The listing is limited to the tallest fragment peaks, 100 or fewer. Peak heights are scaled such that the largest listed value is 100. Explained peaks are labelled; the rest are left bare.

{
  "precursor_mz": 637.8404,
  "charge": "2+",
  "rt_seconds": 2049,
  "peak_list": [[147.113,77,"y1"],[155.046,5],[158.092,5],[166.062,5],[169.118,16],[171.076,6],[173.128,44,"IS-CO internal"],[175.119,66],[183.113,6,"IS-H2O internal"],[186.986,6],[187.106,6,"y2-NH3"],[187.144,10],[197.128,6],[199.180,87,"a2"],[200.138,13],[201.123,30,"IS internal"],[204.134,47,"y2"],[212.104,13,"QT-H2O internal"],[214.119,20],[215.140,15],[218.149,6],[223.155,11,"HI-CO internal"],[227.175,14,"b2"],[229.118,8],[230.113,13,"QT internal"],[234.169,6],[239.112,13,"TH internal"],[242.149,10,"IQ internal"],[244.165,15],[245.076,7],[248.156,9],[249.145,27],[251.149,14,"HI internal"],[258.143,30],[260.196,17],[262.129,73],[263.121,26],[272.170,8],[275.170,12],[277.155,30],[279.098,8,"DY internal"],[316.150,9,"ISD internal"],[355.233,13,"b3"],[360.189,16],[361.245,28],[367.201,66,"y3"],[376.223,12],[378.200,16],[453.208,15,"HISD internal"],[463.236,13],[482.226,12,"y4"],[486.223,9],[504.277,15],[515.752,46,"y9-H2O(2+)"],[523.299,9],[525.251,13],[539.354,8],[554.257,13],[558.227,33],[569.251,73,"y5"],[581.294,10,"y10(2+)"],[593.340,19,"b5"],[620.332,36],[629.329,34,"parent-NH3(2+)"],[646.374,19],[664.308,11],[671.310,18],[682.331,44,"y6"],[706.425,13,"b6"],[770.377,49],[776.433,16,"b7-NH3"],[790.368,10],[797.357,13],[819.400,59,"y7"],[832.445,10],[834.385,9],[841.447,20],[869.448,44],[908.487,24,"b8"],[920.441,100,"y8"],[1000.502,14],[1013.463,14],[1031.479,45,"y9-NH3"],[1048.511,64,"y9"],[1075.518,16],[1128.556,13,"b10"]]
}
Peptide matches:
- LIQTHISDYGK, probability 99%
Mods: none; Molecular formula: C57H91N15O18; Calculated mass: 1273.6667 Da; Precursor error: -0.3 ppm; Explained intensity: 54%; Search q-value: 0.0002; Stretches of unproven order: none

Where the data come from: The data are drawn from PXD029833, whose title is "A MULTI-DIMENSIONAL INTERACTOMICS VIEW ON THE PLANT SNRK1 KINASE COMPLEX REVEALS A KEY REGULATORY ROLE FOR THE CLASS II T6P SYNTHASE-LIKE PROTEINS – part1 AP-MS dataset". Sampled organism(s): Arabidopsis thaliana. Proteins were digested with trypsin.